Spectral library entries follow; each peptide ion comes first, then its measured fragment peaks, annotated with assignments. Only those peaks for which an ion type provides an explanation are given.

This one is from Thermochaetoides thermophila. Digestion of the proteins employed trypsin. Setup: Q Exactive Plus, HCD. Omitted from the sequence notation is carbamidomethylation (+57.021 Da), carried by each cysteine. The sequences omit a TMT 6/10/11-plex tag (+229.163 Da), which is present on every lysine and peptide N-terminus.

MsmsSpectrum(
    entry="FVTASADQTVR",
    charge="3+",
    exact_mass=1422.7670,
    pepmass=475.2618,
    masses=np.array([120.080, 141.065, 158.092, 159.076, 175.118, 187.071, 230.169, 242.113, 243.145, 244.092, 257.159, 260.124, 274.102, 274.186, 327.129, 345.139, 349.242, 358.207, 375.234, 377.237, 448.311, 485.283, 486.265, 503.292, 549.357, 559.343, 577.353, 600.312, 601.295, 618.319, 620.396, 630.379, 648.390, 689.356, 707.428, 717.413, 735.422, 758.378, 776.388, 788.450, 806.458, 829.416, 847.424, 921.485]),
    heights=np.array([7, 7, 8, 16, 39, 49, 37, 6, 4, 9, 5, 5, 5, 13, 4, 4, 10, 5, 32, 51, 11, 8, 28, 65, 7, 67, 88, 8, 8, 100, 9, 16, 65, 44, 6, 61, 26, 9, 57, 8, 4, 6, 17, 6]),
    annotation=["imm. F", "int(AS-H2O)", "y1-NH3", "int(AS)", "y1", "int(AD)", "whole tag", "int(TAS-H2O)", "y4-H2O²⁺", "int(DQ)", "y2-NH3", "int(TAS)", "int(SAD)", "y2", "int(DQT-H2O)", "int(DQT)", "a1", "y3-NH3", "y3", "b1", "a2", "y4-H2O", "y4-NH3", "y4", "a3", "b3-H2O", "b3", "y5-H2O", "y5-NH3", "y5", "a4", "b4-H2O", "b4", "y6", "a5", "b5-H2O", "b5", "y7-H2O", "y7", "b6-H2O", "b6", "y8-H2O", "y8", "b7"]
)
Certainty: 99%

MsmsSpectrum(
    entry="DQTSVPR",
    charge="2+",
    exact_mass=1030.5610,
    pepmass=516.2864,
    masses=np.array([112.087, 158.092, 175.118, 230.169, 255.144, 272.171, 345.196, 445.261, 458.271, 473.254, 507.282, 546.308, 556.293, 559.317, 574.301, 633.340, 643.319, 661.334, 669.368, 670.348, 687.377, 732.408, 742.392, 760.402, 857.446]),
    heights=np.array([9, 9, 44, 42, 85, 26, 45, 5, 15, 11, 29, 4, 5, 10, 23, 11, 20, 84, 7, 6, 65, 39, 27, 100, 9]),
    annotation=["imm. R-NH3", "y1-NH3", "y1", "whole tag", "y2-NH3", "y2", "b1", "a2", "y4", "b2", "precursor-H2O²⁺", "a3", "b3-H2O", "y5", "b3", "a4", "b4-H2O", "b4", "y6-H2O", "y6-NH3", "y6", "a5", "b5-H2O", "b5", "b6"]
)
Certainty: 99%